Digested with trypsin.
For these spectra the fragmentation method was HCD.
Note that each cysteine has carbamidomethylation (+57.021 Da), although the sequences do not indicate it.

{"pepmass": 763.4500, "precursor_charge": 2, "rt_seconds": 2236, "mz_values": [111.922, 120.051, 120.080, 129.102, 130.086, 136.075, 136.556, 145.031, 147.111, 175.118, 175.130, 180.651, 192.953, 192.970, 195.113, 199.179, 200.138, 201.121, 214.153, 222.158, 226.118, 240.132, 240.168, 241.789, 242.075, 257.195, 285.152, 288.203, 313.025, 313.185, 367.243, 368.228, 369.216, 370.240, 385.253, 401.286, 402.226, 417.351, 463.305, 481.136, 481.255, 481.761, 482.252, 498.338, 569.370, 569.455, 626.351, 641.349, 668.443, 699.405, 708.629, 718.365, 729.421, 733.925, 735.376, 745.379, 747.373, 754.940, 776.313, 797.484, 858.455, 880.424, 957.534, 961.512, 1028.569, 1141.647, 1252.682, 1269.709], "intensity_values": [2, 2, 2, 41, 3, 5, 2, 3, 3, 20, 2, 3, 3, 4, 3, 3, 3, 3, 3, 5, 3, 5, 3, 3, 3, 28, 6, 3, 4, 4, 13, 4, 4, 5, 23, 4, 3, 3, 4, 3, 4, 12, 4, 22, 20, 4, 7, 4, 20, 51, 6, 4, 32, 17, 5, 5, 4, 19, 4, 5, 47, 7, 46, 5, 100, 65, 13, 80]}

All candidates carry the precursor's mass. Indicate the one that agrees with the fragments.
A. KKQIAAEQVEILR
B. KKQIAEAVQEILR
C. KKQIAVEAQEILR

C
Ion types: b and y; matched: 12 for A, 12 for B and 16 for C.

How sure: 0.99
Matched peaks: 175.12 [y1], 240.17 [b2-17], 257.20 [b2], 288.20 [y2], 313.19 [int QIA], 367.24 [b3-18], 368.23 [b3-17], 370.24 [int KQI], 385.25 [b3], 401.29 [y3], 498.34 [b4], 569.37 [b5], 626.35 [y11-18^2], 641.35 [y5-17], 668.44 [b6], 699.41 [y12^2], 729.42 [y6], 754.94 [p-17^2], 797.48 [b7], 858.46 [y7], 957.53 [y8], 1028.57 [y9], 1141.65 [y10], 1252.68 [y11-17], 1269.71 [y11]